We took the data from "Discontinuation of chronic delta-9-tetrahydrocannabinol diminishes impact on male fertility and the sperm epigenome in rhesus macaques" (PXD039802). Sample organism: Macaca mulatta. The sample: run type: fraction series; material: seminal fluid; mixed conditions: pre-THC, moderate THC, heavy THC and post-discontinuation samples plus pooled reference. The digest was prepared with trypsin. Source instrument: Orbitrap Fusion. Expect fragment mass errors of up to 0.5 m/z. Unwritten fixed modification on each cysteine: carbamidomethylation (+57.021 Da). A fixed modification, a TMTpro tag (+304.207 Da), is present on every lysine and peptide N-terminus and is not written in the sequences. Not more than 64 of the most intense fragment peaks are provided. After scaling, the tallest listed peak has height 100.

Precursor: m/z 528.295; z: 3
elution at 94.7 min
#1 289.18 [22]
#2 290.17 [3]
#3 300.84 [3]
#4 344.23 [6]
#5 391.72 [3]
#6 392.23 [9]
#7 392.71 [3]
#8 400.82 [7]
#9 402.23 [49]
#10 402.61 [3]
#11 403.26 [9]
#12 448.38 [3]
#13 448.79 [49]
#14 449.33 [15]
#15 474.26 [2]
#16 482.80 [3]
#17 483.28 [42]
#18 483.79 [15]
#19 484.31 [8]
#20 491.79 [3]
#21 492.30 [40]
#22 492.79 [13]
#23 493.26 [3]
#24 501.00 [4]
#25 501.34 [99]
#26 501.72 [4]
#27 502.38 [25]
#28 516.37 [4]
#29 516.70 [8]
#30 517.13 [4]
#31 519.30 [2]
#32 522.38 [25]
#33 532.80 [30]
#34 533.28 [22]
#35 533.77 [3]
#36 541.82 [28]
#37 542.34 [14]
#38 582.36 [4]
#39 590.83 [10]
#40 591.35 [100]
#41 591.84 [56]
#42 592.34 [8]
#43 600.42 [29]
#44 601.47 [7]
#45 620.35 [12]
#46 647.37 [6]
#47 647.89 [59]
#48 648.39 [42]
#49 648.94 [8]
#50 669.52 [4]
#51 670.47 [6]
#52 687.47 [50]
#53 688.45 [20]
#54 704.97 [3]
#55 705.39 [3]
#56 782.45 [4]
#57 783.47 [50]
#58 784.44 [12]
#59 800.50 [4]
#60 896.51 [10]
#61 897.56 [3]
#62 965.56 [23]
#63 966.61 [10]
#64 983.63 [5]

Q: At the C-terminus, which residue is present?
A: Arginine, R.

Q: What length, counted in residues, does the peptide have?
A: 11 residues in total.

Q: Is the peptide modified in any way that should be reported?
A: No, nothing to report.

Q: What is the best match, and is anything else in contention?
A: AEDYLSVVLNR
ID confidence: secure

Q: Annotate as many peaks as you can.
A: {"y2": 289.18, "y5(2+)": 300.84, "y6(2+)": 344.23, "y7(2+)": 400.82, "y3": 402.23, "b5(2+)": 448.79, "y4-18 or b6-18(2+)": 483.28, "b6(2+)": 492.30, "y4": 501.34, "precursor-18(3+)": 522.38, "b7-18(2+)": 532.80, "b7(2+)": 541.82, "b8(2+)": 591.35, "y5": 600.42, "y5 13C": 601.47, "b3": 620.35, "b9(2+)": 647.89, "y6": 687.47, "y6 13C": 688.45, "b10(2+)": 704.97, "b4": 783.47, "b4 13C": 784.44, "y7": 800.50, "b5": 896.51, "b5 13C": 897.56, "b6-18": 965.56, "b6-18 13C": 966.61, "b6": 983.63}

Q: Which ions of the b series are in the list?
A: b3, b4, b5, b6, b7, b8, b9 and b10.

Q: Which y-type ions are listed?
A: y2, y3, y4, y5, y6 and y7.